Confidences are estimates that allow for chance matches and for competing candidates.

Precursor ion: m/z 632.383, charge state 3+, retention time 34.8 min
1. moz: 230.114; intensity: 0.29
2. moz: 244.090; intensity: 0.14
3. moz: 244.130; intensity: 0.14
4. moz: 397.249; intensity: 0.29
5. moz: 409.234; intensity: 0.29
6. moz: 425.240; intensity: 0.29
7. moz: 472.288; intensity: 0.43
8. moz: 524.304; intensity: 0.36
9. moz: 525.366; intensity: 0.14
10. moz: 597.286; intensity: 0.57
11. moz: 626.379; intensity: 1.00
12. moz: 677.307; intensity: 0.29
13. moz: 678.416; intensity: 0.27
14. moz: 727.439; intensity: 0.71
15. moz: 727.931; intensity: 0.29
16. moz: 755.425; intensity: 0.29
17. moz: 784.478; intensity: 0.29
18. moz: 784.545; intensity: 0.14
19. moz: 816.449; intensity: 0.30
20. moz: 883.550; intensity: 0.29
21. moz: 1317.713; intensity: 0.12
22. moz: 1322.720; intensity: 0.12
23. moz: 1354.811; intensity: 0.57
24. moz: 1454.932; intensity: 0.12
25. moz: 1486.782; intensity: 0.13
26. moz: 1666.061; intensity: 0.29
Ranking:
* QTVLVLQALLTKDPLSR (prob. 90%)
Mods: none; Calculated mass: 1894.1251 Da; Matched intensity: 50%; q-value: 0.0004
Explained peaks:
ion	m/z
b2+	230.114
KD internal	244.130
b4-NH3+	425.240
y4+	472.288
b5-NH3+	524.304
prec-H2O+++	626.379
y13++	727.439
y7+	816.449
y12+	1354.811

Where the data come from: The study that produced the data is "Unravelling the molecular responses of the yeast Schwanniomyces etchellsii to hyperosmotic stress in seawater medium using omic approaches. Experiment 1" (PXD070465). The sample: organism: Schwanniomyces etchellsii; strain: CECT 11406; material: yeast cells. Protein digestion was performed with trypsin. Which instrument? TripleTOF 6600+.